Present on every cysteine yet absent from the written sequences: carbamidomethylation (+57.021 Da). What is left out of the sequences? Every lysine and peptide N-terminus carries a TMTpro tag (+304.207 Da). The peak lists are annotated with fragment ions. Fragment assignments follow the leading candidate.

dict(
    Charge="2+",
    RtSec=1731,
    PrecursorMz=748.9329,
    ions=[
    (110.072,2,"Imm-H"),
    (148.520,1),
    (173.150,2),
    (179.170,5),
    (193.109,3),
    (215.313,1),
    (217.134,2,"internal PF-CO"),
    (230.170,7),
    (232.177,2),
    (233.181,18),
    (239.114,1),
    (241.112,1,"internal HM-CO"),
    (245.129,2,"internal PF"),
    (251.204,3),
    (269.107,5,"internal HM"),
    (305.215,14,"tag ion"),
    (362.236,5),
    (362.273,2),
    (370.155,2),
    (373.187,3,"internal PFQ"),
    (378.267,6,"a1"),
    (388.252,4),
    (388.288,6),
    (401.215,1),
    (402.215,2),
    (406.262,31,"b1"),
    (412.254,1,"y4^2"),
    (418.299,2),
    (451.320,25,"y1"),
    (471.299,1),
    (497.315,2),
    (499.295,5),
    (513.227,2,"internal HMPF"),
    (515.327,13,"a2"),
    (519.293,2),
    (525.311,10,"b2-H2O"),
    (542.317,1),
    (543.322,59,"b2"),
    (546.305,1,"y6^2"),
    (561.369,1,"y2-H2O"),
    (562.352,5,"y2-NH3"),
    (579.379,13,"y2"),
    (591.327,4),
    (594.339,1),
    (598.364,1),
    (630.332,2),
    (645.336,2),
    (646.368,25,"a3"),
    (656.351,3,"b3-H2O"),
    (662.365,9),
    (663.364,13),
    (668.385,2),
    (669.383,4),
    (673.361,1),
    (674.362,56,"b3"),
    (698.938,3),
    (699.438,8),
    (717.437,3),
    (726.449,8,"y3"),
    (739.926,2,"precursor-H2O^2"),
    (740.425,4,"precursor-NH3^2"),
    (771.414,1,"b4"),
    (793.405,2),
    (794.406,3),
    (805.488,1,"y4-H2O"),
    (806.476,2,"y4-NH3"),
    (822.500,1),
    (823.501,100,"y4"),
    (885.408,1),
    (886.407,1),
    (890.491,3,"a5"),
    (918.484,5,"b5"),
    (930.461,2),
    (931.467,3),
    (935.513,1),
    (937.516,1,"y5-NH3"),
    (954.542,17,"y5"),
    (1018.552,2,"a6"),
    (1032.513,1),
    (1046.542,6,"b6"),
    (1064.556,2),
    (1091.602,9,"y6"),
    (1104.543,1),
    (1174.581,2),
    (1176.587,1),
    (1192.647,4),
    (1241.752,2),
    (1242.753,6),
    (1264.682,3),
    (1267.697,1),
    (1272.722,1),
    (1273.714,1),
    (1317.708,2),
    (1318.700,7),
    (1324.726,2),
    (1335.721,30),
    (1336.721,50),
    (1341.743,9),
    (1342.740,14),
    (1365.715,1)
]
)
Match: THMPFQK [0.99]
Calculated monoisotopic mass: 1495.8467 Da
Precursor mass error: +3.1 ppm
Backbone bonds with an ion: 6 of 6
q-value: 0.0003
Protein: Galectin-9 (LGALS9, O00182)
Taxon: Homo sapiens

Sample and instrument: Sample: Homo sapiens. Thermal proteome profiling of 20 childhood B cell precursor acute lymphoblastic leukemia cell lines was used to detect functional proteoform groups from peptide melting curves and to link proteoform thermal stability to drug sensitivity. Each TMTpro 16-plex set combines eight heating temperatures (41–63 °C) of two cell lines and was deeply fractionated by HiRIEF before LC-MS/MS. The sample: material: cells; health: childhood B cell precursor acute lymphoblastic leukemia; extract: soluble protein after heat treatment; fraction: 57. Proteins were proteolysed with trypsin. Spectra were acquired by HCD fragmentation; the instrument was Q Exactive HF.